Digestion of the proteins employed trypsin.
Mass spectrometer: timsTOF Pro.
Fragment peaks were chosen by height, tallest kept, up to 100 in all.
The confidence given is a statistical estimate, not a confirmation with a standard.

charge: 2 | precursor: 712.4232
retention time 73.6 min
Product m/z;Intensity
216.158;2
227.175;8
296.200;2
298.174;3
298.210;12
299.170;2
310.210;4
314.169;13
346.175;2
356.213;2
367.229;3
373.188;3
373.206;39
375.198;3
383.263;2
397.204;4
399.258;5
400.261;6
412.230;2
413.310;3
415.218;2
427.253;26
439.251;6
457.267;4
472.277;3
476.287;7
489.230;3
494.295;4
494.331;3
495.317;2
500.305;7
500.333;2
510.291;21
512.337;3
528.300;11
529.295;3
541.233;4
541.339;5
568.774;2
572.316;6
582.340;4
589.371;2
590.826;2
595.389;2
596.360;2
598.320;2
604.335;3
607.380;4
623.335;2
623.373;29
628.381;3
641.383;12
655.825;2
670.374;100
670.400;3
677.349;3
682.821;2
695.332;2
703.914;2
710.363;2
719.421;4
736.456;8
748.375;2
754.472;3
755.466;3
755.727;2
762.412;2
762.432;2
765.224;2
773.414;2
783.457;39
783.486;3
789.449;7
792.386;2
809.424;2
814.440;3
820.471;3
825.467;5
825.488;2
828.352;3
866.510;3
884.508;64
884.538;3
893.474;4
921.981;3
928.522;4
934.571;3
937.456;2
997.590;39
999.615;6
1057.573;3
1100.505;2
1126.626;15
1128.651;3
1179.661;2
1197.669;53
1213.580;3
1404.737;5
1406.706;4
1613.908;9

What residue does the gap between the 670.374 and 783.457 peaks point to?
Observed 113.083, residue mass 113.084, matched to leucine or isoleucine (L/I).

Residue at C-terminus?
It is lysine (K).

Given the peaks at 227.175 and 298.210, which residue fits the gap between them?
It works out to 71.035, which fits alanine (A) (residue mass 71.037).

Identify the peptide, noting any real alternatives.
{"ILAELTLPTVPEK": "99%"}

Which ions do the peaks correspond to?
y6 (670.374), y8 (884.508), y11 (1197.669), y3 (373.206), y9 (997.590), y7 (783.457), b6-H2O (623.373), b4 (427.253), y10 (1126.626), int. LAE (314.169), b6 (641.383), b3 (298.210), b2 (227.175), b7-H2O (736.456), a4 (399.258), int. ELTL (457.267), b7 (754.472), int. PTV (298.174), y4 (472.277), int. AELT (415.218), y11-NH3 2+ (590.826), y11-H2O (1179.661), precursor-NH3 2+ (703.914)

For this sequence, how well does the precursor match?
The theoretical value, m/z 712.4240, yields a relative error of -1.1 ppm.

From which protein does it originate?
Apolipoprotein B (apoba, A0A8C7U722, Oncorhynchus mykiss), residues 1208 to 1220; it is shared, with other genes numbering 1.

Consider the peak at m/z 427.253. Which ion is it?
The ion at m/z 427.253 is b4, corresponding to the first 4 residues (ILAE), charge 1+.

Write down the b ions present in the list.
b2, b3, b4, b6 and b7.